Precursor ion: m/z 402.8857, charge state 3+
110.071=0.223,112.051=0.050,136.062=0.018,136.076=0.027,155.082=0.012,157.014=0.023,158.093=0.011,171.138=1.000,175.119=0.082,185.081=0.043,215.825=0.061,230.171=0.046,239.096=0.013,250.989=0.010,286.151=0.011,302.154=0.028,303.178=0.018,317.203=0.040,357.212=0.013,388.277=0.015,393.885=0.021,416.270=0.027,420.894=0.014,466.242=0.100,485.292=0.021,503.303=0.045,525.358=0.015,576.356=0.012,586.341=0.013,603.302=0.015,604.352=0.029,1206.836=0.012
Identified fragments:
  175.119 y1 +R
  303.178 y2 +Q
  466.242 y3 +Y
  603.302 y4 +H
  302.154 y4^2
  317.203 b1 +(tmt)-S
  416.270 b2 +V
  503.303 b3 +S
  604.352 b4 +T
  158.093 y1-NH3
  286.151 y2-NH3
  485.292 b3-H2O
  586.341 b4-H2O
  388.277 a2
  576.356 a4
  110.071 imm H
  136.076 imm Y
  230.171 intact tag
Best match: (tmt)-SVSTHYQR
Probability correct: 0.99
Chemical formula: C49[13C]4H84N15[15N]O16 | Mass error: -0.3 ppm | Explained intensity: 37% | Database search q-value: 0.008 | From protein: Zinc finger protein 462 (ZNF462, Q96JM2) | Residues: 857-864 | Species: Homo sapiens | Neutral mass: 1205.635 Da | Order taken from the database: none

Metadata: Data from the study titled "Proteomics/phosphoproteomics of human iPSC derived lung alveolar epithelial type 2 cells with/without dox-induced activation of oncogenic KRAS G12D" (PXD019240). Organism of origin: Homo sapiens. Sample conditions: strain: iPSC line with NKX2-1 GFP and SFTPC tdTomato reporters; material: iPSC-derived alveolar epithelial type 2 cells; genotype: doxycycline-inducible KRAS G12D in AAVS1; extract: whole proteome; tmt mix: doxycycline vs vehicle. Protease used: trypsin. Run on Q Exactive HF-X. These are deconvoluted peaks, so an ion of higher charge, the precursor included, can appear at its 1+ m/z.